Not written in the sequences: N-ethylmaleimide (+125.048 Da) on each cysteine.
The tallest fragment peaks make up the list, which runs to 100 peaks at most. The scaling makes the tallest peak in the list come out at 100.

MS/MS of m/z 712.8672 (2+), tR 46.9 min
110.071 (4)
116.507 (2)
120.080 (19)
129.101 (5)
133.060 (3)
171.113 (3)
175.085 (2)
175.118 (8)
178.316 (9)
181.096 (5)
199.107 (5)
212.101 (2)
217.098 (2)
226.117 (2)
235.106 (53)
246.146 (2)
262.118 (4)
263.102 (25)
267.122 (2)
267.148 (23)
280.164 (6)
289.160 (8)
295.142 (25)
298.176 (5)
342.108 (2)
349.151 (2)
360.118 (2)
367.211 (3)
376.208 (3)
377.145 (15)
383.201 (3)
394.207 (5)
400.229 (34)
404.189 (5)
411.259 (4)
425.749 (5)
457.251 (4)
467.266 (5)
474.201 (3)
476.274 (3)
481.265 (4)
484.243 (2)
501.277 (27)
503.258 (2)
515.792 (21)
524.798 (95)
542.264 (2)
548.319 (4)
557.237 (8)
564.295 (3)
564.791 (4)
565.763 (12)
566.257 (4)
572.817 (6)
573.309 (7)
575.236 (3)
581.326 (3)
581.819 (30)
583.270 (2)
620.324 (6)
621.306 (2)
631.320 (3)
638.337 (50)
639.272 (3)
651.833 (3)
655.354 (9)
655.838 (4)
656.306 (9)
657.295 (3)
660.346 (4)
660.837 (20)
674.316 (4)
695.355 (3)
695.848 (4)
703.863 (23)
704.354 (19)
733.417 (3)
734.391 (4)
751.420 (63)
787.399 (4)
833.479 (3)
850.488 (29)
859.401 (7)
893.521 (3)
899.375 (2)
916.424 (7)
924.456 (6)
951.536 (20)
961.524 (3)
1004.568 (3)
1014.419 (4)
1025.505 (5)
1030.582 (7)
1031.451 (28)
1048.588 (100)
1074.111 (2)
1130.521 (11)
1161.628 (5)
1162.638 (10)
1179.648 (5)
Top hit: DFNPTVLHTPQR - confident, 99%
Modifications: none
Monoisotopic mass: 1423.7208 Da
Precursor error: -0.7 ppm
Cleavages seen: 10 of 11
Measured neutral mass: 1423.720 Da
Cleavage: one end was not made by the enzyme
Order not fixed by the main ion series: P10-Q11
Fragment matches:
* 110.071 = Imm-H
* 120.080 = Imm-F
* 171.113 = int PT-CO
* 175.118 = y1
* 181.096 = int PT-H2O
* 199.107 = int PT
* 212.101 = int NP
* 226.117 = int PQ
* 235.106 = a2
* 262.118 = int FN
* 263.102 = b2
* 280.164 = int PTV-H2O
* 298.176 = int PTV
* 349.151 = a3
* 360.118 = b3-NH3
* 367.211 = y6-H2O(2+)
* 377.145 = b3
* 383.201 = y3-NH3
* 400.229 = y3
* 411.259 = int PTVL
* 425.749 = y7(2+)
* 467.266 = y8-H2O(2+)
* 474.201 = b4
* 476.274 = y8(2+)
* 501.277 = y4
* 515.792 = y9-H2O(2+)
* 524.798 = y9(2+)
* 548.319 = int PTVLH
* 557.237 = b5-H2O
* 572.817 = y10-H2O(2+)
* 573.309 = y10-NH3(2+)
* 581.819 = y10(2+)
* 620.324 = y5-H2O
* 621.306 = y5-NH3
* 638.337 = y5
* 655.354 = y11(2+)
* 656.306 = b6-H2O
* 674.316 = b6
* 703.863 = precursor-H2O(2+)
* 704.354 = precursor-NH3(2+)
* 733.417 = y6-H2O
* 734.391 = y6-NH3
* 751.420 = y6
* 787.399 = b7
* 850.488 = y7
* 924.456 = b8
* 951.536 = y8
* 1025.505 = b9
* 1030.582 = y9-H2O
* 1048.588 = y9
* 1162.638 = y10

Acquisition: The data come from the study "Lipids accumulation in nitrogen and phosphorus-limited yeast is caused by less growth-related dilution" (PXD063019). Organisms in this study: Yarrowia lipolytica and Rhodotorula toruloides. Sample conditions: strain: IFO0880; material: cells; method: label-free data-dependent acquisition, Orbitrap Fusion Lumos. Digestion of the proteins employed trypsin. Fragmentation was done with HCD.